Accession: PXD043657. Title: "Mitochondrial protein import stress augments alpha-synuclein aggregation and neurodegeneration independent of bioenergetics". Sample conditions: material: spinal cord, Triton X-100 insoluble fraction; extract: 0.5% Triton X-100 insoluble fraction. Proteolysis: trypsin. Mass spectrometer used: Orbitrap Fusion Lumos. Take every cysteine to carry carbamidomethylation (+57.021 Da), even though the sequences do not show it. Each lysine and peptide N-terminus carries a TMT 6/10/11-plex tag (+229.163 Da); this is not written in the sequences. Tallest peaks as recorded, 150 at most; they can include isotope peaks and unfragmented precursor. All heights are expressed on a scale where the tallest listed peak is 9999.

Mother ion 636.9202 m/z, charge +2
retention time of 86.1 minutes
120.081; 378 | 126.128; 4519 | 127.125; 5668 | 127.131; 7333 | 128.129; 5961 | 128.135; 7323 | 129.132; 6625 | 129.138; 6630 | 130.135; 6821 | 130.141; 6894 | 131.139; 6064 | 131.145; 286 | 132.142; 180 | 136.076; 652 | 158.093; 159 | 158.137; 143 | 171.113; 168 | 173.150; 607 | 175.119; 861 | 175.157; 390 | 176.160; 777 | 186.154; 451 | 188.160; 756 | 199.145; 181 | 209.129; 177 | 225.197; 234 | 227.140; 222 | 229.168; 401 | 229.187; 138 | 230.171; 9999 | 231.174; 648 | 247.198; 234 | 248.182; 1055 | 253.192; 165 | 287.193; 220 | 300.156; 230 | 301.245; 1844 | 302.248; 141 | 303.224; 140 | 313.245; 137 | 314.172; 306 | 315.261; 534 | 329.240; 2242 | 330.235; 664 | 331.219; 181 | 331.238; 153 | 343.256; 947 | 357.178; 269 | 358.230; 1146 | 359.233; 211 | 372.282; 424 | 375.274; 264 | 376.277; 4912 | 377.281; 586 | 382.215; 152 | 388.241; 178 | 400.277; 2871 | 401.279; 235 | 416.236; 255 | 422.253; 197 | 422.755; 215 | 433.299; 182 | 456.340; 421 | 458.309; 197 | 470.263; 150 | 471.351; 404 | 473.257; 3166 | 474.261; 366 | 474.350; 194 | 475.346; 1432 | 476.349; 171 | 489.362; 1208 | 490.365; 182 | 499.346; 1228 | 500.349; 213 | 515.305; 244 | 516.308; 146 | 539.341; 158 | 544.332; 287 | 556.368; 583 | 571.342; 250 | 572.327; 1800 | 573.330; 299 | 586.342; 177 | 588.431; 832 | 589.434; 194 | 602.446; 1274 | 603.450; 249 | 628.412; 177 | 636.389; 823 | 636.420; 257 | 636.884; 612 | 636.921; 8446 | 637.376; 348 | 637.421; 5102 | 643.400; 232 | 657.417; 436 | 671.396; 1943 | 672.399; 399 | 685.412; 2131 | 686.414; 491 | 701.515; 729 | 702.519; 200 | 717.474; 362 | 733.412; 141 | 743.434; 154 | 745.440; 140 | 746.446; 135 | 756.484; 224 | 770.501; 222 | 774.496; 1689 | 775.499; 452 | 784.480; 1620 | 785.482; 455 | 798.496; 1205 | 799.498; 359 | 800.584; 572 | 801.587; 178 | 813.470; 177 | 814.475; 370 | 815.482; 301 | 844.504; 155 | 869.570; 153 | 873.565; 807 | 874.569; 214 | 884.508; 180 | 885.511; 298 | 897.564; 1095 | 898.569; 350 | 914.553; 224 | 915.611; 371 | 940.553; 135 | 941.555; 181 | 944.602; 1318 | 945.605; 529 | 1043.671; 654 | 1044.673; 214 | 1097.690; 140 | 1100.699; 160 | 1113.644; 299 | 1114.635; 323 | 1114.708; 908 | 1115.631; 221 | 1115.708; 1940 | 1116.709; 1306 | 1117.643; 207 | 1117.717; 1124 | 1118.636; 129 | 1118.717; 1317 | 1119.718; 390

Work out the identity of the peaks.
376.277: y1, 475.346: y2, 588.431: y3, 717.474: y4, 774.496: y5, 873.565: y6, 944.602: y7, 329.240: b1, 400.277: b2, 499.346: b3, 556.368: b4, 685.412: b5, 798.496: b6, 897.564: b7, 756.484: y5-18, 301.245: a1, 372.282: a2, 471.351: a3, 657.417: a5, 770.501: a6, 869.570: a7, 628.412: precursor-17(2+), 636.921: precursor(2+), 300.156: internal-GEI, 357.178: internal-AVGE, 230.171: intact tag, 126.128: tag reporter, 127.125: tag reporter, 127.131: tag reporter, 128.129: tag reporter, 128.135: tag reporter, 129.132: tag reporter, 129.138: tag reporter, 130.135: tag reporter, 130.141: tag reporter, 131.139: tag reporter, 131.145: tag reporter, 132.142: tag reporter 13C, 231.174: intact tag 13C, 302.248: a1 13C, 377.281: y1 13C, 401.279: b2 13C, 476.349: y2 13C, 500.349: b3 13C, 589.434: y3 13C, 637.421: precursor(2+) 13C, 775.499: y5 13C, 799.498: b6 13C, 874.569: y6 13C, 898.569: b7 13C, 945.605: y7 13C

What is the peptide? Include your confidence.
VAVGEIVK (firm)
Probable co-eluting peptide: GELGFYK [z=2] - 416.236: b2, 539.341: y2, 586.342: b4, 686.414: y3, 733.412: b5, 743.434: y4